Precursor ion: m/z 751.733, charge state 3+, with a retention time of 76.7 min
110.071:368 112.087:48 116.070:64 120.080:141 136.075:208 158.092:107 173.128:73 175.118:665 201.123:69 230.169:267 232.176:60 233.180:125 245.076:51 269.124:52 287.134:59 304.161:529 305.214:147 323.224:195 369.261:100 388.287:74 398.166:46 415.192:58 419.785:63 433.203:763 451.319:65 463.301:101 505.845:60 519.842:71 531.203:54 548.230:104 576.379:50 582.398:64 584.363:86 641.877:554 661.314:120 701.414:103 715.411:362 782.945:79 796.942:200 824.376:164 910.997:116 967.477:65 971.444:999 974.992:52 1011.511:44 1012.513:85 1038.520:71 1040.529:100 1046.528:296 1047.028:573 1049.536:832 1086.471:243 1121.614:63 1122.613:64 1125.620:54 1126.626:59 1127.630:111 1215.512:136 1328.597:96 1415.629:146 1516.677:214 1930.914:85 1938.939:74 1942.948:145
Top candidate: (+304.21)-K(+304.21)TSLEDFYLDEER
Match probability: 99%
PTMs: a TMTpro tag on the N-terminus and a TMTpro tag on K1
Elemental formula: C88[13C]14H159N19[15N]4O33
Bond coverage: 12 of 12
Order taken from the database: none
Fragment ions: 175.12 y_1+, 304.16 y_2+, 433.20 y_3+, 548.23 y_4+, 661.31 y_5+, 824.38 y_6+, 971.44 y_7+, 1086.47 y_8+, 1215.51 y_9+, 1328.60 y_10+, 1415.63 y_11+, 1516.68 y_12+, 369.26 b_1++, 419.79 b_2++, 463.30 b_3++, 519.84 b_4++, 584.36 b_5++, 641.88 b_6++, 715.41 b_7++, 796.94 b_8++, 911.00 b_10++, 158.09 y_1-NH3+, 287.13 y_2-NH3+, 415.19 y_3-H2O+, 531.20 y_4-NH3+, 173.13 internal-SL-CO, 201.12 internal-SL, 245.08 internal-ED, 112.09 immonium R-NH3, 120.08 immonium F, 136.08 immonium Y, 305.21 intact tag

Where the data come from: Biological source: Homo sapiens. Protease: trypsin. The measurements used Orbitrap Exploris 480 as the mass spectrometer and HCD for fragmentation.